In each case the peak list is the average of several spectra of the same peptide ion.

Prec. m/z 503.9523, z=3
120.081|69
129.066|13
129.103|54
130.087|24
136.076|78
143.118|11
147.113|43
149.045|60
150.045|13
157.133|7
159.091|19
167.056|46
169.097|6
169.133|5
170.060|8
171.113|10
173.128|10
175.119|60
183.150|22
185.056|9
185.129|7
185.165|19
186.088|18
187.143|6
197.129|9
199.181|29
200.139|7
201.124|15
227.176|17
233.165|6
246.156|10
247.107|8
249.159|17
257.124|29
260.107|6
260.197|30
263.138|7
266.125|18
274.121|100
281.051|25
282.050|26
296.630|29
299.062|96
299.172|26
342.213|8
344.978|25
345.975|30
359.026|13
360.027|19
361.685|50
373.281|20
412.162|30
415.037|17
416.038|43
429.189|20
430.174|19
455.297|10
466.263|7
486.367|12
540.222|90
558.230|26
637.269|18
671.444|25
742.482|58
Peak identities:
147.113 → y1 +K
260.197 → y2 +L
373.281 → y3 +L
187.143 → y3^2
486.367 → y4 +L
671.444 → y6 +GQ
742.482 → y7 +A
430.174 → b3 +EYH
558.230 → b4 +Q
129.103 → y1-H2O
130.087 → y1-NH3
412.162 → b3-H2O
540.222 → b4-H2O
637.269 → b5-H2O
257.124 → internal AGQ
299.172 → internal GQL
429.189 → internal YHQ
136.076 → imm(Y)
Peptide candidates:
1. EYHQPIAGQLLLK (0.99)
Modifications: none
Formula: C70H112N18O19
Calculated monoisotopic mass: 1508.8351 Da
Bonds covered: 8 of 12
Residues the ladder does not order: E1-H3, P5-I6, G8-Q9

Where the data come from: Taxon: Escherichia coli. Fragmentation = HCD.